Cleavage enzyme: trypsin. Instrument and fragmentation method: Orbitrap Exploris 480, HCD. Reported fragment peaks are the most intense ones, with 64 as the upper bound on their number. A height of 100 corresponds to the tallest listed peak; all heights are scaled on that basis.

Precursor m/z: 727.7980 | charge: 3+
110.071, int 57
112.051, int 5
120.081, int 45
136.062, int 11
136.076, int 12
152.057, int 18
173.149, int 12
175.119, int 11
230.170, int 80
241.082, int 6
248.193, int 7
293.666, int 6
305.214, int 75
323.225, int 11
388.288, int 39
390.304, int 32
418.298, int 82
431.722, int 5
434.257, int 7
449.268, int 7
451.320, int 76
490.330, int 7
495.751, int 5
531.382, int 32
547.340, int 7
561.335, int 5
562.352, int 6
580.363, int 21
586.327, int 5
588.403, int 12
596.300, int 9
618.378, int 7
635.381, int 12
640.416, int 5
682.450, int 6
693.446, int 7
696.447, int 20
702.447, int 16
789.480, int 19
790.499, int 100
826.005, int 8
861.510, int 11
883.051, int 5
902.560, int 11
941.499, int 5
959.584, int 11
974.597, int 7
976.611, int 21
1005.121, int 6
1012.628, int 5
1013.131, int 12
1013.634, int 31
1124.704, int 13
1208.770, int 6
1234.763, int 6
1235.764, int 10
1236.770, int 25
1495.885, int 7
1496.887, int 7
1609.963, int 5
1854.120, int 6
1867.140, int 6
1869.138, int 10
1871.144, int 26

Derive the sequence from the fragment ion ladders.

Charge 3+ and m/z 727.7980 put the neutral mass of the precursor at 2180.372 Da.

Reading from the C-terminal end, the y series starts at water plus a proton (19.018):
y1 451.320: +432.302 = K(+304.21)
y2 580.363: +129.043 = E
y3 693.446: +113.083 = L/I
y4 790.499: +97.053 = P
Remainder from the last y ion to MH+: 1390.88 = a gap, not read here

b ladder as read from the N-terminus, with a proton (1.007) as the base:
b1 418.298: +417.291 = L/I with the terminal +304.21
b2 531.382: +113.084 = L/I
b3 588.403: +57.021 = G
b4 702.447: +114.044 = N
b5 789.480: +87.033 = S
b6 902.560: +113.080 = L/I
b7 959.584: +57.024 = G

Given the precursor mass, the b ion at 959.584 and the y ion at 790.499 break bonds that are 432.30 apart: K(+304.21)

For the matched peptide, [TMTpro]-LIGNSLGK[TMTpro]PLEK[TMTpro], the calculated mass is 2180.371 Da. Note that the steps do not separate L from I.

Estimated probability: 99%
Explained peaks:
* 451.320 = y1
* 580.363 = y2
* 693.446 = y3
* 790.499 = y4
* 640.416 = y6²⁺
* 826.005 = y10²⁺
* 418.298 = b1
* 531.382 = b2
* 588.403 = b3
* 702.447 = b4
* 789.480 = b5
* 902.560 = b6
* 959.584 = b7
* 696.447 = b8²⁺
* 562.352 = y2-H2O
* 390.304 = a1
* 305.214 = tag ion